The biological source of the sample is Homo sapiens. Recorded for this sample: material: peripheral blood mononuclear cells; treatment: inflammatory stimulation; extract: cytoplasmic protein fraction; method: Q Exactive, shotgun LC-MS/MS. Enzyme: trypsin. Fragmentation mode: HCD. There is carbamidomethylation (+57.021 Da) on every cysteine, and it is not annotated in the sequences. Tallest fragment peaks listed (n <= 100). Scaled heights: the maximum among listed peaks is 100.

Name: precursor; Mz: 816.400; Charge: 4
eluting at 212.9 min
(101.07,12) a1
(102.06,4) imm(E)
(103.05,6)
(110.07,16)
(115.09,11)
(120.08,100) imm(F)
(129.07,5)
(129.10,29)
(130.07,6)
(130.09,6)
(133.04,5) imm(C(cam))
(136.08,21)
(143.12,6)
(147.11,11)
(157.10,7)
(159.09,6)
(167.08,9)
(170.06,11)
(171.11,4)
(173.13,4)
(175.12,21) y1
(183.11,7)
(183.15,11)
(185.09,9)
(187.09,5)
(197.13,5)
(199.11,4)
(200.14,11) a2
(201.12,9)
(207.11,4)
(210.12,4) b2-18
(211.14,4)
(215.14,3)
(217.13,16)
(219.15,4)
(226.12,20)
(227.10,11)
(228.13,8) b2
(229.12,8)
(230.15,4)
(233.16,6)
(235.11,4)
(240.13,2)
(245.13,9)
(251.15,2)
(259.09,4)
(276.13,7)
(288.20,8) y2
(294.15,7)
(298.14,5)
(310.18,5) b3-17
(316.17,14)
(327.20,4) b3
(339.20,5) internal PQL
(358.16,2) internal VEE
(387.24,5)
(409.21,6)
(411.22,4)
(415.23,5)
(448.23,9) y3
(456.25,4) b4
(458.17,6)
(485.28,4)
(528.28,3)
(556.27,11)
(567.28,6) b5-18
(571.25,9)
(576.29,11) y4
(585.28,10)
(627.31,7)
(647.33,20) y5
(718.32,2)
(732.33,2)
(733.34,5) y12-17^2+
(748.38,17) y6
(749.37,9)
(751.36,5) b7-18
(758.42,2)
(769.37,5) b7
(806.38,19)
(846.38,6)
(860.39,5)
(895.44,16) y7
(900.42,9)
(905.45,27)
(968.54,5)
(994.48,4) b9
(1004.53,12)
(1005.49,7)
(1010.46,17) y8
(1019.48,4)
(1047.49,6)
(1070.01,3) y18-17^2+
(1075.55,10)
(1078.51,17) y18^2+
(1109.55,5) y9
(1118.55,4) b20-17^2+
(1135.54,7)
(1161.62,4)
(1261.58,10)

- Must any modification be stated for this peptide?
  Nope.

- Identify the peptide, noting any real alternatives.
  QVVEEPSPQLPADRFSPEFVDFTAQCLR (confidence 0.99)

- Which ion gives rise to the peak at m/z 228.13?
  The signal at m/z 228.13 is annotated b2: the first 2 residues (QV), charge 1+.

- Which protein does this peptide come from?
  Dual specificity mitogen-activated protein kinase kinase 3 (MAP2K3, P46734), residues 280 to 307.

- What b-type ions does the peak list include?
  b2, b3, b4, b7 and b9.